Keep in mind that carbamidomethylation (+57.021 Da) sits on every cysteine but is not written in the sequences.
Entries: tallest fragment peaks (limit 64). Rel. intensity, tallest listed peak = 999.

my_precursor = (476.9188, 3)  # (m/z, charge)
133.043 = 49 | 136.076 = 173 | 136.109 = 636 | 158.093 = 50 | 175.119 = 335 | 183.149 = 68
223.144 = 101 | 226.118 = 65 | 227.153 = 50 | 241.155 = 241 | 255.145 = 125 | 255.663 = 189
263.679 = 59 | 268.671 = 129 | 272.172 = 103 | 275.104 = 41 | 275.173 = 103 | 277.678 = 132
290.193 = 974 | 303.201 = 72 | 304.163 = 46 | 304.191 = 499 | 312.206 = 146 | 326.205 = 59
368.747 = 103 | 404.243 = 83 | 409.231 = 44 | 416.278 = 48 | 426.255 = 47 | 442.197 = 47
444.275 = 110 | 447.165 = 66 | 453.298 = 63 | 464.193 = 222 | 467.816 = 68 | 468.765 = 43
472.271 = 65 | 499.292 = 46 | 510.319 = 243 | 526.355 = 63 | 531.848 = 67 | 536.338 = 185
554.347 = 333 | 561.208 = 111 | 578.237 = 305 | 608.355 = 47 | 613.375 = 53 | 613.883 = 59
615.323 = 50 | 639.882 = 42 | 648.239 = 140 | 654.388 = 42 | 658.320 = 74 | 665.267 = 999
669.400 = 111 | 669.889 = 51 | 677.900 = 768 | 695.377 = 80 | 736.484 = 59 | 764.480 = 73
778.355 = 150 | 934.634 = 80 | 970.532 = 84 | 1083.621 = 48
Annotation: C(cam) immonium = 133.04 | a1+ = 136.11 | y1-NH3+ = 158.09 | y1+ = 175.12 | b3++ = 227.15 | b4-H2O++ = 268.67 | b4++ = 277.68 | y2+ = 304.16 | b5++ = 326.21 | b7++ = 426.26 | y3-NH3+ = 447.17 | b3+ = 453.30 | y3+ = 464.19 | a4+ = 526.36 | b4-H2O+ = 536.34 | b4+ = 554.35 | y4-NH3+ = 561.21 | y4+ = 578.24 | y5-NH3+ = 648.24 | y5+ = 665.27 | a6+ = 736.48 | b6+ = 764.48 | y6+ = 778.36
Match: (me2+4)-MK(me2+4)ETPLSNCER
Probability: 0.90
Modified residues: a deuterated dimethyl label on the N-terminus and a deuterated dimethyl label on K2 | Elemental formula: C58H93[2H]8N17O20S2 | Calculated monoisotopic mass: 1427.7352 Da | Explained intensity: 44% | Organism: Mus musculus | Order not shown by the fragments: M1-E3

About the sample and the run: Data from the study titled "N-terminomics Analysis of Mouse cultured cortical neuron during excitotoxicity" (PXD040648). Source organism: Mus musculus. The study asks which neuronal proteins are proteolytically processed during glutamate-induced excitotoxicity, using N-terminomics (TAILS) on cultured mouse cortical neurons. Untreated neurons and neurons treated with 100 µM glutamate, with or without 20 µM calpeptin, for 30 or 240 min were differentially dimethyl-labelled and combined 1:1, in three biological replicates. These runs appear to be fractions of a calpeptin plus glutamate, 240 min, replicate 3 mix. Sample conditions: strain: C57BL/6; material: primary cortical neurons (embryonic, 7 days in vitro); medium: neurobasal medium with B27; extract: N-terminal peptide enrichment (TAILS); fraction: fraction 1. The proteins were cleaved with trypsin. Instrument and fragmentation method: LTQ Orbitrap, HCD.